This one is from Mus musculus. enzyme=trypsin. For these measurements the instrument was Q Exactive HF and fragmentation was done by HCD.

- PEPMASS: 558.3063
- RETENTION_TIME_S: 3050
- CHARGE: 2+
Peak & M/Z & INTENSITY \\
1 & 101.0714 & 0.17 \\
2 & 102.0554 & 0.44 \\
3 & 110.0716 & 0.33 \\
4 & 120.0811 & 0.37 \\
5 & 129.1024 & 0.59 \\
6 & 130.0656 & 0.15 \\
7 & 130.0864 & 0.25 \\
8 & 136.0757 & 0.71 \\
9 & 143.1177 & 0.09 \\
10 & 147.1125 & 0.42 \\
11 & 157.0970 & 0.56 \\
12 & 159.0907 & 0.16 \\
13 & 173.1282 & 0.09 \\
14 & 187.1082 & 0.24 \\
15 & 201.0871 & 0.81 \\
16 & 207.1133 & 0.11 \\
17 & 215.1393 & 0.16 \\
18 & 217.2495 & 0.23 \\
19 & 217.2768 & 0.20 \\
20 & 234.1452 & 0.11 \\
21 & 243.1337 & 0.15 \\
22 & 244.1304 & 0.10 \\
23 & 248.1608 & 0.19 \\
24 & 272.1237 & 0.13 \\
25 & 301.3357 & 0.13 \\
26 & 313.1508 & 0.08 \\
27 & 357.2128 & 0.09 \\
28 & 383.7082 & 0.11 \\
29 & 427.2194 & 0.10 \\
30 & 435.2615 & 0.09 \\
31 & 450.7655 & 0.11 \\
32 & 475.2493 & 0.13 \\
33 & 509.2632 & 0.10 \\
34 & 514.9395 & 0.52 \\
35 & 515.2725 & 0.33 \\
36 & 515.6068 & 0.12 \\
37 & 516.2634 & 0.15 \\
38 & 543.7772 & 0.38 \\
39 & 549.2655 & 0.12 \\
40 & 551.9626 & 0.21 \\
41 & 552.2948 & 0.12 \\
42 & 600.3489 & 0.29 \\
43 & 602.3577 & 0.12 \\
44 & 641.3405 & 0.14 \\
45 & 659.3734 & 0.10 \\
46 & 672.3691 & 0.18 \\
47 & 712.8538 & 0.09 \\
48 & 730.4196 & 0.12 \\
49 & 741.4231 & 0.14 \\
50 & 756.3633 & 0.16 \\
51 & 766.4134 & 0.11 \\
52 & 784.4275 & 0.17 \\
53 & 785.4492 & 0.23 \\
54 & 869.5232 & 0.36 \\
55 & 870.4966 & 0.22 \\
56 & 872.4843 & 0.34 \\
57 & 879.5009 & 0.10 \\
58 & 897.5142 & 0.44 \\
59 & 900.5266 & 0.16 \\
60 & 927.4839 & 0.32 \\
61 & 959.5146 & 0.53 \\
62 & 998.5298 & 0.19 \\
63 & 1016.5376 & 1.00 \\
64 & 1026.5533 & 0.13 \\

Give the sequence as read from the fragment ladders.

The precursor ion at m/z 558.3063 carries charge 2+, so its neutral mass is 1114.598 Da.

Take water plus a proton (19.018) as the start and read the y series from the C-terminus:
y(n) 516.2634: +497.2456 = a gap (residues unknown)
y(n) 672.3691: +156.1057 = R
y(n) 785.4492: +113.0801 = L/I
y(n) 872.4843: +87.0351 = S
y(n) 959.5146: +87.0303 = S
y(n) 1016.5376: +57.0230 = G
Step from the final y ion to the whole peptide (MH+): 99.07 = V

b series from the N-terminal end, starting value H+ (1.007):
b(n) 157.0970: +156.0897 = perhaps R, or G + V (order unknown)
b(n) 244.1304: +87.0334 = S
b(n) 600.3489: +356.2185 = a gap (residues unknown)
b(n) 784.4275: +184.0786 = perhaps P + S (order unknown)
b(n) 897.5142: +113.0867 = L/I
b(n) 1026.5533: +129.0391 = E
Final b -> MH+ less water: 71.04 = A

From these steps alone: VGSSLR{184.0786}LEA. Any L could be I.

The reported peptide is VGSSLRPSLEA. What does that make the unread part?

The gap of 184.0786 is PS, calculated 184.085.
Peptide mass: 1114.598 Da (calculated).

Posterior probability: 0.99
Peak annotations:
ion	m/z
imm. E	102.0554
a2	129.1024
b2	157.0970
y2-H2O	201.0871
int LE-CO	215.1393
int LE	243.1337
b3	244.1304
b4-H2O	313.1508
b8-H2O++	383.7082
int PSLE	427.2194
y5	516.2634
b6	600.3489
y6	672.3691
b8-H2O	766.4134
b8	784.4275
y7	785.4492
a9	869.5232
y8	872.4843
b9-H2O	879.5009
b9	897.5142
y9	959.5146
y10-H2O	998.5298
y10	1016.5376
b10	1026.5533